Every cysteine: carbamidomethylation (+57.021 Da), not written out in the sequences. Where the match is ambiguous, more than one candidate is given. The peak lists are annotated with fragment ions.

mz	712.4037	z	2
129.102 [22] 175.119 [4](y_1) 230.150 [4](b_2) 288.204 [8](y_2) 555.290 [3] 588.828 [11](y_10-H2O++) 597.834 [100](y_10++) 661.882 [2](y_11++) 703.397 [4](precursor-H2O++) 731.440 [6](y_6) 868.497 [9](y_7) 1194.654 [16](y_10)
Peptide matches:
1. TKPTQHSVKELR - very high
Modified residues: none | Molecular formula: C61H106N20O19 | Mass error: -1.0 ppm | Bonds covered: 6 of 11 | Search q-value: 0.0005 | From protein: CTP synthase (pyrG, Q88MG1) | Observed mass: 1422.793 Da

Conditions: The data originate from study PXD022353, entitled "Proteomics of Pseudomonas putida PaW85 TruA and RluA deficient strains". Species sampled: Pseudomonas putida KT2440. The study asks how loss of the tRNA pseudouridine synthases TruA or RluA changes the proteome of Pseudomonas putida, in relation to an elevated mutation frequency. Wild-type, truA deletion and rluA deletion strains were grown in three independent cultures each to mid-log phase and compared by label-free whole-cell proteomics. Sample conditions: strain: PaW85 (KT2440 isogenic); material: whole cells; genotype: truA deletion; medium: M9 glucose + casamino acids; time: mid-log phase. Cleavage enzyme: trypsin. The instrument used was LTQ Orbitrap XL.